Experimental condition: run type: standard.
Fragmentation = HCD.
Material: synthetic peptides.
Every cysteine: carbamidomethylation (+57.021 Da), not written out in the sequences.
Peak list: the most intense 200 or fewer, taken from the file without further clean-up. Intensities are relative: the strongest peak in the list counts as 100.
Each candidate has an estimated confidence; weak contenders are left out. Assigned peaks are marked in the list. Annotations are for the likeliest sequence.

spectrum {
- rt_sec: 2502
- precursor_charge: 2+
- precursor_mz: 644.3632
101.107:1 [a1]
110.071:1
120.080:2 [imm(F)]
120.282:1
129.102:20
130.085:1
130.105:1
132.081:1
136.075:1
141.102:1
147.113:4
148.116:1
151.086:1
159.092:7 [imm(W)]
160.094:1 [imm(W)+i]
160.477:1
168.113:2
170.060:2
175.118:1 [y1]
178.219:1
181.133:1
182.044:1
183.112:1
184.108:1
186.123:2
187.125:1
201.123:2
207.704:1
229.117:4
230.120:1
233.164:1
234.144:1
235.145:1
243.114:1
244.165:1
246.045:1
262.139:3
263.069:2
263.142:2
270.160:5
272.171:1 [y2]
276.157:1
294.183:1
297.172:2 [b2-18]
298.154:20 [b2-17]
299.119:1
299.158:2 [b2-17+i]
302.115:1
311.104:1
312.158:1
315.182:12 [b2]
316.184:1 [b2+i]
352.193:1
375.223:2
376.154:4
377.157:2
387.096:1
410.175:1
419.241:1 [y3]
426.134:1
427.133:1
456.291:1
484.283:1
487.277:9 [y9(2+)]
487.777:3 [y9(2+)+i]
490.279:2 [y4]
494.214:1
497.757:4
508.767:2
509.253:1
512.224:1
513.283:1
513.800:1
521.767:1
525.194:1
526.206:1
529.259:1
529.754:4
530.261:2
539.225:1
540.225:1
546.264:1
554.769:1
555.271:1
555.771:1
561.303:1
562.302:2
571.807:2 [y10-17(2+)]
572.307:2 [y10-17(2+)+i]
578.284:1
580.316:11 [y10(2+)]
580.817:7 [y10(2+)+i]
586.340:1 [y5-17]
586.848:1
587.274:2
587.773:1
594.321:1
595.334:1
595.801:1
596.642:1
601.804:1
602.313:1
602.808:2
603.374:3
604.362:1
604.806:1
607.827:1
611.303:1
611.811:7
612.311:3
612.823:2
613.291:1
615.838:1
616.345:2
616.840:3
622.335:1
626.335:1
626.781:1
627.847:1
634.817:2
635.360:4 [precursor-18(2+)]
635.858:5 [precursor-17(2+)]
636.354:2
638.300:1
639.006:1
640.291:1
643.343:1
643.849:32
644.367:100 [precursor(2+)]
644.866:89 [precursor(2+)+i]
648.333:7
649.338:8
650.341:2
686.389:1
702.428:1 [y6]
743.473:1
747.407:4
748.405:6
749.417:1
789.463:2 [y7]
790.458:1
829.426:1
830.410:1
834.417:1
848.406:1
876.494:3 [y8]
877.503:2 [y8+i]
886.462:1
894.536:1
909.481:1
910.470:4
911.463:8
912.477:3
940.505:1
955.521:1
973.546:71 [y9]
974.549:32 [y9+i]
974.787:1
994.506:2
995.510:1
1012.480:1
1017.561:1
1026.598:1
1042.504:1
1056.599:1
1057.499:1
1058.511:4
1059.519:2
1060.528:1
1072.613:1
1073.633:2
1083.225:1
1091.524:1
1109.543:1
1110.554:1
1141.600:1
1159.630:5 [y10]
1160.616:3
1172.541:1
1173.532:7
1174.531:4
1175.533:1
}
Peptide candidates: {"KWPSSVLAFPR": 0.99}
Formula: C62H94N16O14
Calculated mass: 1286.7135 Da
Matched intensity: 59%
Stretches of unproven order: V6-L7